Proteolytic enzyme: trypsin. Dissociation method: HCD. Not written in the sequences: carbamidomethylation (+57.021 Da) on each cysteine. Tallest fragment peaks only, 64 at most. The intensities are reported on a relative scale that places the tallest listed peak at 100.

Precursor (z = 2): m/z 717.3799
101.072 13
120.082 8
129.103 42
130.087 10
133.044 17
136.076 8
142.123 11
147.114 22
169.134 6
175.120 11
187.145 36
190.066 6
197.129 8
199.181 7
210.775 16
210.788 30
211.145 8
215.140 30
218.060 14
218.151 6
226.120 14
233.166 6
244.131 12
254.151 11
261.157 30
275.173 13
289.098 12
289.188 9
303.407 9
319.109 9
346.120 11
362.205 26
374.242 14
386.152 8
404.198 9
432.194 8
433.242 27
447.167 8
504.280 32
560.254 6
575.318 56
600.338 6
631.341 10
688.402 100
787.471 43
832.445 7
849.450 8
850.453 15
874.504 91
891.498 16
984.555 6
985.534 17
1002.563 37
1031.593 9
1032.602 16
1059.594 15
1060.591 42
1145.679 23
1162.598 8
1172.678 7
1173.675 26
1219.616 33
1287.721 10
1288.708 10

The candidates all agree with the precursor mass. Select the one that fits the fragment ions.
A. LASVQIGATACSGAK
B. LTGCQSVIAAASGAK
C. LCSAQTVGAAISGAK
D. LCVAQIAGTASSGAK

Choice B (LTGCQSVIAAASGAK).

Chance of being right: 99%
Annotation: {"imm Q": 101.07, "y1-H2O": 129.10, "y1-NH3": 130.09, "imm C(cam)": 133.04, "y1": 147.11, "a2": 187.15, "internal-GC-CO": 190.07, "b2-H2O": 197.13, "b2": 215.14, "internal-GC": 218.06, "y2": 218.15, "b3-H2O": 254.15, "y3": 275.17, "internal-CQ": 289.10, "internal-TGC": 319.11, "internal-GCQ": 346.12, "y4": 362.21, "a4": 404.20, "b4": 432.19, "y5": 433.24, "internal-TGCQ": 447.17, "y6": 504.28, "b5": 560.25, "y7": 575.32, "y8": 688.40, "y9": 787.47, "y10": 874.50, "y11-H2O": 984.56, "y11-NH3": 985.53, "y11": 1002.56, "y12": 1162.60, "y13": 1219.62}
Further peaks fit a co-eluting peptide: LREYVTSPIINK, 2+, precursor 716.91. Ions: y2 261.16, y3 374.24, b7 849.45, b9 1059.59, b10 1172.68